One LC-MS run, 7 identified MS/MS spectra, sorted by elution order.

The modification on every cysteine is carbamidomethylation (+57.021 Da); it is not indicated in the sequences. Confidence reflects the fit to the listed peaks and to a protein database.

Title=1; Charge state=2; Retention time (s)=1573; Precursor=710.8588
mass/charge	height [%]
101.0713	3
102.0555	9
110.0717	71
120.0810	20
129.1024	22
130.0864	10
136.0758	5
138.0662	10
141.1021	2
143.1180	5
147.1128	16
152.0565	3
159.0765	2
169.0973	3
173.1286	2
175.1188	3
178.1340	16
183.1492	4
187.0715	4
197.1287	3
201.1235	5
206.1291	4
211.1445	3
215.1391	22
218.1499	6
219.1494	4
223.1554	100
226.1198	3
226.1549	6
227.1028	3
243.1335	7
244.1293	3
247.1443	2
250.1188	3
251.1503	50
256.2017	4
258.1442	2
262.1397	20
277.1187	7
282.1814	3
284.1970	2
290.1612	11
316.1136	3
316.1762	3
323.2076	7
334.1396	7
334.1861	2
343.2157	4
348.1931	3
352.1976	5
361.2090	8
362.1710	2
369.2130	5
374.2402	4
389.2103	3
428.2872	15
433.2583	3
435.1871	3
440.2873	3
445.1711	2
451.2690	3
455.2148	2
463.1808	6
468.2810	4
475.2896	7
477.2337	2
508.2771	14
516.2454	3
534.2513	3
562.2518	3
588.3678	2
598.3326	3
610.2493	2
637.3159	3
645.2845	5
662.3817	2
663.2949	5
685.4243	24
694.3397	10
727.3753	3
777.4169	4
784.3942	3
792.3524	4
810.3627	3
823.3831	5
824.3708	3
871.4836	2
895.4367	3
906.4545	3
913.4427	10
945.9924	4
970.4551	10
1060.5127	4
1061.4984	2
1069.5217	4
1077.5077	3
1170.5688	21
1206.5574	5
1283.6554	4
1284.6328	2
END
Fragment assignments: 147.1128 is y1+ +K, 262.1397 is y2+ +D, 361.2090 is y3+ +V, 508.2771 is y4+ +F, 637.3159 is y5+ +E, 694.3397 is y6+ +G, 823.3831 is y7+ +E, 970.4551 is y8+ +F, 1069.5217 is y9+ +V, 1170.5688 is y10+ +T, 1283.6554 is y11+ +I, 251.1503 is b2+ +HI, 352.1976 is b3+ +T, 451.2690 is b4+ +V, 598.3326 is b5+ +F, 727.3753 is b6+ +E, 784.3942 is b7+ +G, 913.4427 is b8+ +E, 1060.5127 is b9+ +F, 129.1024 is y1-H2O+, 130.0864 is y1-NH3+, 244.1293 is y2-H2O+, 334.1861 is b3-H2O+, 433.2583 is b4-H2O+, 895.4367 is b8-H2O+, 223.1554 is a2+, 159.0765 is internal EG-CO, 173.1286 is internal TV-CO, 187.0715 is internal EG, 197.1287 is internal IT-H2O, 201.1235 is internal TV, 215.1391 is internal IT, 219.1494 is internal VF-CO, 247.1443 is internal VF, 277.1187 is internal FE, 316.1136 is internal EGE, 334.1396 is internal FEG, 348.1931 is internal TVF, 362.1710 is internal FVD, 463.1808 is internal FEGE, 477.2337 is internal TVFE, 102.0555 is E immonium, 110.0717 is H immonium, 120.0810 is F immonium
Peptide: HITVFEGEFVDK
Conf.: confident
Molecular formula: C66H97N15O20
Mass error: -0.3 ppm
Backbone bonds with an ion: 11 of 11
Likely also present: LEPPKPELDENGEPLTGVAK [z=3] - 218.1499 is y2+, 243.1335 is b2+, 374.2402 is y4+, 475.2896 is y5+, 588.3678 is y6+, 685.4243 is y7+, 871.4836 is y9+

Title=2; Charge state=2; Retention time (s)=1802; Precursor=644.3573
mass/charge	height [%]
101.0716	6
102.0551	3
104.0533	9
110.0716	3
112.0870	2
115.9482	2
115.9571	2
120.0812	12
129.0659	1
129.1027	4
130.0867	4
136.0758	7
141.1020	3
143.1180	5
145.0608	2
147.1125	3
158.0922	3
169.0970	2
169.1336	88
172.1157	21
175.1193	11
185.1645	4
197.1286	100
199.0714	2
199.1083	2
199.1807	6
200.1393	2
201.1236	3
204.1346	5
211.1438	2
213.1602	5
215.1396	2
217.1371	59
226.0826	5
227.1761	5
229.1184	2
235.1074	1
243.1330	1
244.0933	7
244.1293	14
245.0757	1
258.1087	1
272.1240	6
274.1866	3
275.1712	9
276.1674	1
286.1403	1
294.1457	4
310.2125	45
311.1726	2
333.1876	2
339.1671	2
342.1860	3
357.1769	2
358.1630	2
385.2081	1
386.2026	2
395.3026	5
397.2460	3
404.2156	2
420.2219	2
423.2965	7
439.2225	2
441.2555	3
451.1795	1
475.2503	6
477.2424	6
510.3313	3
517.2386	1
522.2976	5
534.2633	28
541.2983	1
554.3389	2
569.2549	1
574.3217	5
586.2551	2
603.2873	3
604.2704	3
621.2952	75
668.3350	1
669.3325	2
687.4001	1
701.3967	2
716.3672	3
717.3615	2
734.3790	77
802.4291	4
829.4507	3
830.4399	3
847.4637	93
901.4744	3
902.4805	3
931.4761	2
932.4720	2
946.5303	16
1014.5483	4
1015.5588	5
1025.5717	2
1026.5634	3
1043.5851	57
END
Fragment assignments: 175.1193 is y1+ +R, 276.1674 is y2+ +T, 333.1876 is y3+ +G, 420.2219 is y4+ +S, 477.2424 is y5+ +G, 534.2633 is y6+ +G, 621.2952 is y7+ +S, 734.3790 is y8+ +L, 847.4637 is y9+ +I, 946.5303 is y10+ +V, 1043.5851 is y11+ +P, 522.2976 is y11++, 342.1860 is b3+ +MIP, 441.2555 is b4+ +V, 554.3389 is b5+ +I, 158.0922 is y1-NH3+, 517.2386 is y6-NH3+, 603.2873 is y7-H2O+, 604.2704 is y7-NH3+, 716.3672 is y8-H2O+, 717.3615 is y8-NH3+, 829.4507 is y9-H2O+, 830.4399 is y9-NH3+, 1025.5717 is y11-H2O+, 1026.5634 is y11-NH3+, 217.1371 is a2+, 145.0608 is internal SG, 169.1336 is internal PV-CO, 185.1645 is internal VI-CO, 197.1286 is internal PV, 199.1807 is internal IL-CO, 201.1236 is internal LS, 211.1438 is internal IP, 213.1602 is internal VI, 227.1761 is internal IL, 310.2125 is internal IPV, 423.2965 is internal IPVI, 510.3313 is internal PVILS, 104.0533 is M immonium, 112.0870 is R-NH3 immonium
Peptide: MIPVILSGGSGTR
Conf.: confident
Molecular formula: C55H98N16O17S
Mass error: -1.2 ppm
Backbone bonds with an ion: 11 of 12

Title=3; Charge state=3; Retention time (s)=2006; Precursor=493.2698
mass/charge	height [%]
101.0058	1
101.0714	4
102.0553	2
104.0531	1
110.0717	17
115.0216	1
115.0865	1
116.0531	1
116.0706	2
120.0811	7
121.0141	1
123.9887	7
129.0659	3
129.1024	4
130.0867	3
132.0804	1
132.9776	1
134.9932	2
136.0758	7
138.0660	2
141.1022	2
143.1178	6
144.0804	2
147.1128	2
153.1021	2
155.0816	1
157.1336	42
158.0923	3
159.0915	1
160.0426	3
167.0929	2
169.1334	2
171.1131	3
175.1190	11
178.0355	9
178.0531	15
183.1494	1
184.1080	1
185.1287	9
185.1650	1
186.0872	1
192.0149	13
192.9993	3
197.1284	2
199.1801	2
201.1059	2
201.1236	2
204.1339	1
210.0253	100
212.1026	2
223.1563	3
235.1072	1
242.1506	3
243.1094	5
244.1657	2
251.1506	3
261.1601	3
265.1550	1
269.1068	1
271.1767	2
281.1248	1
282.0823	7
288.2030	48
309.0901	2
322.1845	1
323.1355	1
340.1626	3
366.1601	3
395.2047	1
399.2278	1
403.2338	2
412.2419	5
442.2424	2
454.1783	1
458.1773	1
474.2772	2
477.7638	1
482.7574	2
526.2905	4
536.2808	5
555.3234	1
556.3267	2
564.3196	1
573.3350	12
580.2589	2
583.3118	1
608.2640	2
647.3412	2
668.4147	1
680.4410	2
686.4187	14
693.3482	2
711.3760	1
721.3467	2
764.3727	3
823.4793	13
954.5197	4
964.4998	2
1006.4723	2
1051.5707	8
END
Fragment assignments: 175.1190 is y1+ +R, 288.2030 is y2+ +L, 403.2338 is y3+ +D, 573.3350 is y5+ +GL, 686.4187 is y6+ +L, 823.4793 is y7+ +H, 412.2419 is y7++, 954.5197 is y8+ +M, 477.7638 is y8++, 1051.5707 is y9+ +P, 526.2905 is y9++, 583.3118 is y10++ +N, 647.3412 is y12++ +GA, 185.1287 is b2+ +AL, 242.1506 is b3+ +G, 158.0923 is y1-NH3+, 271.1767 is y2-NH3+, 555.3234 is y5-H2O+, 668.4147 is y6-H2O+, 157.1336 is a2+, 101.0714 is internal GA-CO, 129.0659 is internal GA, 143.1178 is internal LG-CO, 171.1131 is internal LG, 184.1080 is internal NP-CO, 186.0872 is internal AN, 212.1026 is internal NP, 223.1563 is internal HL-CO, 243.1094 is internal GAN, 251.1506 is internal HL, 269.1068 is internal MH, 340.1626 is internal GANP, 366.1601 is internal PMH, 104.0531 is M immonium, 110.0717 is H immonium
Peptide: ALGANPMHLGLDLR
Conf.: confident
Molecular formula: C64H108N20O18S
Mass error: +0.3 ppm
Backbone bonds with an ion: 11 of 13

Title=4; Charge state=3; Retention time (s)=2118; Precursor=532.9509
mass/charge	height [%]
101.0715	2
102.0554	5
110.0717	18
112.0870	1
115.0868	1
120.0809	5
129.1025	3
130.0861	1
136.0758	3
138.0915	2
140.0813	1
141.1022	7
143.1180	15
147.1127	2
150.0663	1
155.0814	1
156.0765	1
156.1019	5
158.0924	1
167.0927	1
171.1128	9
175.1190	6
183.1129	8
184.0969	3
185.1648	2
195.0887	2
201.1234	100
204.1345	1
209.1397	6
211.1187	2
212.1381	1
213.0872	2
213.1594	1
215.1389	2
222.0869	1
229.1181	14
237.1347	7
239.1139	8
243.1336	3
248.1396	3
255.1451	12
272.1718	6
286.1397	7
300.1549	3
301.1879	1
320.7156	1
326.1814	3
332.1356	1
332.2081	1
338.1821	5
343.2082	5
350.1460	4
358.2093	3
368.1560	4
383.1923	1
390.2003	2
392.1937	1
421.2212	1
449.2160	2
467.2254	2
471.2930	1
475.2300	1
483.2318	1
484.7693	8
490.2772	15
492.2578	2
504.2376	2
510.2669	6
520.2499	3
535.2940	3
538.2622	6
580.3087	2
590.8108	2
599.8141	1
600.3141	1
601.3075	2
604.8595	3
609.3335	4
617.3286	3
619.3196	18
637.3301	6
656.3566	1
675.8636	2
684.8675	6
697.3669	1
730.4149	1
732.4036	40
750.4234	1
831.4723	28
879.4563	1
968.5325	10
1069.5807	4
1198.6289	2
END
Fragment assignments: 175.1190 is y1+ +R, 272.1718 is y2+ +P, 343.2082 is y3+ +A, 490.2772 is y4+ +F, 619.3196 is y5+ +E, 732.4036 is y6+ +I, 831.4723 is y7+ +V, 968.5325 is y8+ +H, 484.7693 is y8++, 1069.5807 is y9+ +T, 535.2940 is y9++, 1198.6289 is y10+ +E, 599.8141 is y10++, 656.3566 is y11++ +L, 684.8675 is y12++ +G, 229.1181 is b2+ +DL, 286.1397 is b3+ +G, 158.0924 is y1-NH3+, 255.1451 is y2-NH3+, 326.1814 is y3-NH3+, 601.3075 is y5-H2O+, 590.8108 is y10-H2O++, 675.8636 is y12-H2O++, 201.1234 is a2+, 143.1180 is internal LG-CO, 171.1128 is internal LG, 185.1648 is internal VI-CO, 209.1397 is internal HV-CO, 211.1187 is internal TH-CO, 213.1594 is internal VI, 215.1389 is internal LE-CO, 237.1347 is internal HV, 239.1139 is internal TH, 243.1336 is internal LE, 300.1549 is internal GLE, 338.1821 is internal THV, 350.1460 is internal ETH-H2O, 368.1560 is internal ETH, 390.2003 is internal IEF, 467.2254 is internal ETHV, 102.0554 is E immonium, 110.0717 is H immonium, 112.0870 is R-NH3 immonium, 120.0809 is F immonium, 600.3141 is y10++ isotope
Peptide: DLGLETHVIEFAPR
Conf.: confident
Molecular formula: C72H113N19O22
Mass error: +0.1 ppm
Backbone bonds with an ion: 12 of 13

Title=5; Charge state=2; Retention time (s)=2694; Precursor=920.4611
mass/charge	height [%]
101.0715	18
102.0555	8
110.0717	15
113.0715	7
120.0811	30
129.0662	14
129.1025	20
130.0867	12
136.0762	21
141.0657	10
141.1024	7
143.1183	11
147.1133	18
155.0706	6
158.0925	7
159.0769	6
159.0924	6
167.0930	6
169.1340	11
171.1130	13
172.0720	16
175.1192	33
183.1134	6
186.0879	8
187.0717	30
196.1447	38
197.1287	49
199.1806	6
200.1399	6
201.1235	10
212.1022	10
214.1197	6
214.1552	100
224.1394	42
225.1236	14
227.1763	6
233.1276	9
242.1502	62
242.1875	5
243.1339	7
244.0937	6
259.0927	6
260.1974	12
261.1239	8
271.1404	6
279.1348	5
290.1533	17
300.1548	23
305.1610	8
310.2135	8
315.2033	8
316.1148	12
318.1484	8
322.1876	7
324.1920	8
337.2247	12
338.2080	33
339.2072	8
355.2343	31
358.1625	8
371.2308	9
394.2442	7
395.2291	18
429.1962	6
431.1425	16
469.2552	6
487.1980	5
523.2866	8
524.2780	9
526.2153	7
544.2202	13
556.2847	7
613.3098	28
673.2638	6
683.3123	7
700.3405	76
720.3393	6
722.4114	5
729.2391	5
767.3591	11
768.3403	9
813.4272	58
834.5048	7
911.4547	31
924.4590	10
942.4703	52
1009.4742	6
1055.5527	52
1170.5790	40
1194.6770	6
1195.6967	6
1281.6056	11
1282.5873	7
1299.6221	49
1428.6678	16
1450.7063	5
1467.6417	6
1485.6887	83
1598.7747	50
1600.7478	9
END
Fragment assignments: 175.1192 is y1+ +R, 322.1876 is y2+ +F, 469.2552 is y3+ +F, 556.2847 is y4+ +S, 613.3098 is y5+ +G, 700.3405 is y6+ +S, 813.4272 is y7+ +I, 942.4703 is y8+ +E, 1055.5527 is y9+ +L, 1170.5790 is y10+ +D, 1299.6221 is y11+ +E, 1428.6678 is y12+ +E, 1485.6887 is y13+ +G, 1598.7747 is y14+ +L, 242.1502 is b2+ +QL, 355.2343 is b3+ +L, 158.0925 is y1-NH3+, 305.1610 is y2-NH3+, 683.3123 is y6-NH3+, 924.4590 is y8-H2O+, 1281.6056 is y11-H2O+, 1282.5873 is y11-NH3+, 224.1394 is b2-H2O+, 225.1236 is b2-NH3+, 337.2247 is b3-H2O+, 338.2080 is b3-NH3+, 394.2442 is b4-H2O+, 395.2291 is b4-NH3+, 523.2866 is b5-H2O+, 767.3591 is b7-H2O+, 768.3403 is b7-NH3+, 101.0715 is a1+, 214.1552 is a2+, 911.4547 is p-H2O++, 143.1183 is internal LG-CO, 159.0769 is internal GE-CO, 171.1130 is internal LG, 183.1134 is internal IS-H2O, 187.0717 is internal GE, 199.1806 is internal LL-CO, 201.1235 is internal IS, 227.1763 is internal LL, 243.1339 is internal LE, 259.0927 is internal EE, 300.1548 is internal LGE, 316.1148 is internal GEE, 358.1625 is internal EDL, 429.1962 is internal LGEE, 431.1425 is internal GEED, 102.0555 is E immonium, 120.0811 is F immonium
Peptide: QLLGEEDLEISGSFFR
Conf.: confident
Molecular formula: C82H126N20O28
Mass error: +1.4 ppm
Backbone bonds with an ion: 14 of 15

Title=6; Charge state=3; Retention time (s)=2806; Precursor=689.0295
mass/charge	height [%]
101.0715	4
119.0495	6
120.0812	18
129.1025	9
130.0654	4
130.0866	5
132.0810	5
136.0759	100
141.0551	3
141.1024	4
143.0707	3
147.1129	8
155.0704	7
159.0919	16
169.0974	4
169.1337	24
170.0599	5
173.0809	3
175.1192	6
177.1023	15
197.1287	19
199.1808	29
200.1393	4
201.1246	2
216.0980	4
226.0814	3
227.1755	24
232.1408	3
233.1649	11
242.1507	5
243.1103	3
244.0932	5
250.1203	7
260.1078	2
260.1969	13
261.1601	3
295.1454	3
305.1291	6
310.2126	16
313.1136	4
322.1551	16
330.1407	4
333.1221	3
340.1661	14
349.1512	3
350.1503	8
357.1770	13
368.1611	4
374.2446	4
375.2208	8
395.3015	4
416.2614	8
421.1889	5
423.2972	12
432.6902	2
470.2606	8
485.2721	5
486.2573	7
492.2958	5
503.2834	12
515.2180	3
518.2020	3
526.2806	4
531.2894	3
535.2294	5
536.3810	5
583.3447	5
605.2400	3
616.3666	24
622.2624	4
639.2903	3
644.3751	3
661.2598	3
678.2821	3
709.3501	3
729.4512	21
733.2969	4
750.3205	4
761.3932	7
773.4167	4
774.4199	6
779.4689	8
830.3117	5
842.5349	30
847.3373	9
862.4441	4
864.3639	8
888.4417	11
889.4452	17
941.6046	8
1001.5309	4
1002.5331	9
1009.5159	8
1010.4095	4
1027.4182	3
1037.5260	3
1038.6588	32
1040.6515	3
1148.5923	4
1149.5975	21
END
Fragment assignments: 147.1129 is y1+ +K, 260.1969 is y2+ +L, 375.2208 is y3+ +D, 503.2834 is y4+ +Q, 616.3666 is y5+ +L, 729.4512 is y6+ +L, 842.5349 is y7+ +L, 941.6046 is y8+ +V, 1038.6588 is y9+ +P, 350.1503 is b2+ +WY, 421.1889 is b3+ +A, 535.2294 is b4+ +N, 622.2624 is b5+ +S, 750.3205 is b6+ +Q, 864.3639 is b7+ +N, 1027.4182 is b8+ +Y, 129.1025 is y1-H2O+, 130.0866 is y1-NH3+, 485.2721 is y4-H2O+, 486.2573 is y4-NH3+, 518.2020 is b4-NH3+, 605.2400 is b5-NH3+, 733.2969 is b6-NH3+, 847.3373 is b7-NH3+, 1010.4095 is b8-NH3+, 322.1551 is a2+, 169.1337 is internal PV-CO, 197.1287 is internal PV, 199.1808 is internal LL-CO, 216.0980 is internal SQ, 227.1755 is internal LL, 242.1507 is internal LQ, 243.1103 is internal QN, 244.0932 is internal QD, 310.2126 is internal PVL, 330.1407 is internal NSQ, 349.1512 is internal YAN, 357.1770 is internal LQD, 423.2972 is internal PVLL, 470.2606 is internal LLQD, 536.3810 is internal PVLLL, 101.0715 is Q immonium, 136.0759 is Y immonium, 159.0919 is W immonium
Peptide: WYANSQNYPVLLLQDLK
Conf.: confident
Molecular formula: C97H145N23O27
Mass error: -0.7 ppm
Backbone bonds with an ion: 15 of 16

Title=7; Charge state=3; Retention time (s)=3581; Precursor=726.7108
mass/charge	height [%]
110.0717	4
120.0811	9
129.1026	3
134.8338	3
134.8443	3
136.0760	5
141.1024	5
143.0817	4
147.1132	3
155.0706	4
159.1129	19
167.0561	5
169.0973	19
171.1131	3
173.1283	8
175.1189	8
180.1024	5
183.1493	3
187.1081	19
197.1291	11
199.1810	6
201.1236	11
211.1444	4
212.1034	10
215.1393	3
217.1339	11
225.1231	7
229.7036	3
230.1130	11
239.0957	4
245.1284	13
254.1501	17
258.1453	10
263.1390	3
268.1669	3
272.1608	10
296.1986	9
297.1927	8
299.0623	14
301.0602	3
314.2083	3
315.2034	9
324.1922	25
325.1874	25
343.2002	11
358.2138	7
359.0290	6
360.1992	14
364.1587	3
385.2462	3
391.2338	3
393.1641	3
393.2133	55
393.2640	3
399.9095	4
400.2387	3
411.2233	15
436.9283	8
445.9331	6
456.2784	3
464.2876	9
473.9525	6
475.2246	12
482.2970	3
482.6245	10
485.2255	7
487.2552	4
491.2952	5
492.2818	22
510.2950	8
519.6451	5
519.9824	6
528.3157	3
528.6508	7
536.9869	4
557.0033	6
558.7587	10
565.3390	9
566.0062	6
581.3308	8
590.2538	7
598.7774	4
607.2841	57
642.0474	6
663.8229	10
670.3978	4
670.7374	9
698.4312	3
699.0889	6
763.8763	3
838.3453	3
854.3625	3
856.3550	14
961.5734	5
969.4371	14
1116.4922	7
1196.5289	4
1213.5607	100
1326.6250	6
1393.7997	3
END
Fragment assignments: 175.1189 is y1+ +R, 360.1992 is y3+ +AN, 475.2246 is y4+ +D, 590.2538 is y5+ +D, 364.1587 is y6++ +H, 856.3550 is y7+ +E, 969.4371 is y8+ +L, 485.2255 is y8++, 558.7587 is y9++ +F, 1213.5607 is y10+ +P, 607.2841 is y10++, 663.8229 is y11++ +I, 763.8763 is y13++ +SI, 225.1231 is b2+ +(-17.03)-QI, 324.1922 is b3+ +V, 411.2233 is b4+ +S, 510.2950 is b5+ +V, 581.3308 is b6+ +A, 838.3453 is y7-H2O+, 1196.5289 is y10-NH3+, 598.7774 is y10-NH3++, 393.2133 is b4-H2O+, 492.2818 is b5-H2O+, 197.1291 is a2+, 296.1986 is a3+, 482.2970 is a5+, 143.0817 is internal AA, 159.1129 is internal VS-CO, 169.0973 is internal VS-H2O, 171.1131 is internal VA, 173.1283 is internal SI-CO, 183.1493 is internal IP-CO, 187.1081 is internal VS, 201.1236 is internal SI, 211.1444 is internal IP, 212.1034 is internal AAS-H2O, 217.1339 is internal PF-CO, 230.1130 is internal AAS, 245.1284 is internal PF, 254.1501 is internal ASI-H2O, 258.1453 is internal SVA, 272.1608 is internal ASI, 314.2083 is internal SII, 343.2002 is internal AASI, 358.2138 is internal IPF, 385.2462 is internal ASII, 487.2552 is internal PFLE, 110.0717 is H immonium, 120.0811 is F immonium
Peptide: (-17.03)-QIVSVAASIIPFLEHDDANR
Conf.: confident
Molecular formula: C97H152N26O31
Mass error: -0.5 ppm
Backbone bonds with an ion: 16 of 19

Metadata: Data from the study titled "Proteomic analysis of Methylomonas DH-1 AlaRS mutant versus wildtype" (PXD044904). Sample source (organism): Methylomonas sp. Conditions of this sample: strain: DH-1; material: cells; medium: nitrate mineral salts medium with 20% methane. Protease used: trypsin. Mass spectrometer: Q Exactive Plus. Fragmentation method: HCD.